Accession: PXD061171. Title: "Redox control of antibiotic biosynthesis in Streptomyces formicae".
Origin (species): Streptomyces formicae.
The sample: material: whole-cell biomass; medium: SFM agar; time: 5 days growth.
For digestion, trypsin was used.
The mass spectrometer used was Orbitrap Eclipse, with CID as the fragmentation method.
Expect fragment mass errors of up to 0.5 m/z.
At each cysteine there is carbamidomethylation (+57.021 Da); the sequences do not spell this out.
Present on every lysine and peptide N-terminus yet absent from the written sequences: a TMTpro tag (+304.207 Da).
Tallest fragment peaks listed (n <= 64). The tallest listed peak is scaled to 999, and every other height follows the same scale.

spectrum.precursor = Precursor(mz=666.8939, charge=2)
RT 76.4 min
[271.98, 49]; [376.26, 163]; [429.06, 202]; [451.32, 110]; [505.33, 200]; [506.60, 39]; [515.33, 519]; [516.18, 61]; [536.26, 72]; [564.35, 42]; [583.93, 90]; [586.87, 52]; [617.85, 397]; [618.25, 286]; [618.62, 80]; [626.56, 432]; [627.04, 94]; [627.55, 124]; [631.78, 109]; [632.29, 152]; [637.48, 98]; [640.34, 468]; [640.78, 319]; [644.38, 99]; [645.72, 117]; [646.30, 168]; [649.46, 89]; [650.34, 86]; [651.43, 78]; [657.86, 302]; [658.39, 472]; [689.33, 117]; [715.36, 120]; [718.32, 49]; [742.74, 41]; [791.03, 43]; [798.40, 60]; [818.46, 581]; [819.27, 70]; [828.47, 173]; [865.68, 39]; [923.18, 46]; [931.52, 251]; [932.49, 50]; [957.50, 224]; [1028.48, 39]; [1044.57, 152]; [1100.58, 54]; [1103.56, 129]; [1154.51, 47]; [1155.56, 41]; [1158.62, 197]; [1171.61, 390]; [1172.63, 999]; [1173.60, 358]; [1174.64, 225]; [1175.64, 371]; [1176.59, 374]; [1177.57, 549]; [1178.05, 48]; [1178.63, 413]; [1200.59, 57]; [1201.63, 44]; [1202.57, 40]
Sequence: AELAELINR
Conf.: 99%
Molecular formula: C52[13C]7H102N14[15N]2O18
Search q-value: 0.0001
Assigned peaks: 376.26 [b(1)], 505.33 [b(2)], 515.33 [y(4)], 516.18 [y(4)+i], 618.25 [b(3)], 644.38 [y(5)], 657.86 [prec-H2O^2], 689.33 [b(4)], 715.36 [y(6)], 818.46 [b(5)], 819.27 [b(5)+i], 828.47 [y(7)], 931.52 [b(6)], 932.49 [b(6)+i], 957.50 [y(8)], 1044.57 [b(7)], 1158.62 [b(8)]